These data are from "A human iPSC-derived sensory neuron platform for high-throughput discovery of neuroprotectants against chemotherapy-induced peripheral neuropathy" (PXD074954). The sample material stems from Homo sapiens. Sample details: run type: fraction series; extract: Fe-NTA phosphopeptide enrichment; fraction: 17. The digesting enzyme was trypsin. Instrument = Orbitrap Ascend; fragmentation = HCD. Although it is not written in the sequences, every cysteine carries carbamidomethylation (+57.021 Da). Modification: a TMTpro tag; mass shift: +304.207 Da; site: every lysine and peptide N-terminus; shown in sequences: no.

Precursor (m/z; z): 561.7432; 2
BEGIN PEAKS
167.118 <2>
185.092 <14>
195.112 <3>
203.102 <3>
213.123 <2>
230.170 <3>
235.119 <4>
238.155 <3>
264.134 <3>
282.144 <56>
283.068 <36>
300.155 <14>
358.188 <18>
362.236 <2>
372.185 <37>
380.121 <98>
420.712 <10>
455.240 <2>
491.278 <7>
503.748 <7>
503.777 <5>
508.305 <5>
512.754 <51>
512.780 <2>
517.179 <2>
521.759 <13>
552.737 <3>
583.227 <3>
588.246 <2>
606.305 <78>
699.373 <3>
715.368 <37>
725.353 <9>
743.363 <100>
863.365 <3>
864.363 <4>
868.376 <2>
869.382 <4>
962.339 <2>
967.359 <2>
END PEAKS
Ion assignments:
743.363 b4+
380.121 y3+
606.305 b3+
282.144 y3-H3PO4+
512.754 prec-H3PO4++
372.185 b4++
715.368 a4+
283.068 y2+
185.092 y2-H3PO4+
420.712 b5++
725.353 b4-H2O+
491.278 b2+
235.119 int. HP
195.112 int. PP
552.737 prec-H2O++
362.236 b1+
517.179 y4+
167.118 int. PP-CO
Candidates, best first:
1) GEDHPPS[+79.9663] 0.99
Chemical formula: C38[13C]7H69N10[15N]2O19P | Theoretical neutral mass: 1121.4715 Da | Mass error: +0.3 ppm | Source protein: Mediator of RNA polymerase II transcription subunit 10 (MED10, Q9BTT4) | Neutral mass: 1121.472 Da